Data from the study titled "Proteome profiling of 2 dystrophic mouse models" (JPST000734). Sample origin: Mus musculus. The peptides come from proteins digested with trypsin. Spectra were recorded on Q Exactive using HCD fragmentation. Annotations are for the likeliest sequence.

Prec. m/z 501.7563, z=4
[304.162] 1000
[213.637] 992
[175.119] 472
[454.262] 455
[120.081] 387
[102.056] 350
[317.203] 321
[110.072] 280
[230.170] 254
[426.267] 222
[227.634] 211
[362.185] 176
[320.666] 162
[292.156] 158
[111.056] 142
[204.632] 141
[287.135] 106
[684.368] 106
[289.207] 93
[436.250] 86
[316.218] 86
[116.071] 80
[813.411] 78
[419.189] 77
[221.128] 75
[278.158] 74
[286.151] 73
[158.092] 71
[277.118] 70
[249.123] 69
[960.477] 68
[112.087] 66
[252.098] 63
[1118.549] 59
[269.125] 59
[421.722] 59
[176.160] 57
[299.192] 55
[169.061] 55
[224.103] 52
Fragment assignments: 175.119 = y1, 304.162 = y2, 419.189 = y3, 317.203 = b1, 454.262 = b2, 227.634 = b2++, 292.156 = b3++, 320.666 = b4++, 158.092 = y1-NH3, 286.151 = y2-H2O, 287.135 = y2-NH3, 436.250 = b2-H2O, 362.185 = b5-H2O++, 289.207 = a1, 426.267 = a2, 221.128 = internal TF-CO, 249.123 = internal TF, 277.118 = internal FE, 102.056 = imm. E, 110.072 = imm. H, 112.087 = imm. R-NH3, 120.081 = imm. F, 230.170 = cleaved tag
Peptide call: [+229.1629]-SHEGTFEAIRLDDER
How sure: confident, 99%
Monoisotopic mass: 2002.9911 Da
Precursor mass error: +2.5 ppm
Matched intensity: 70%
Cleavages seen: 7 of 14
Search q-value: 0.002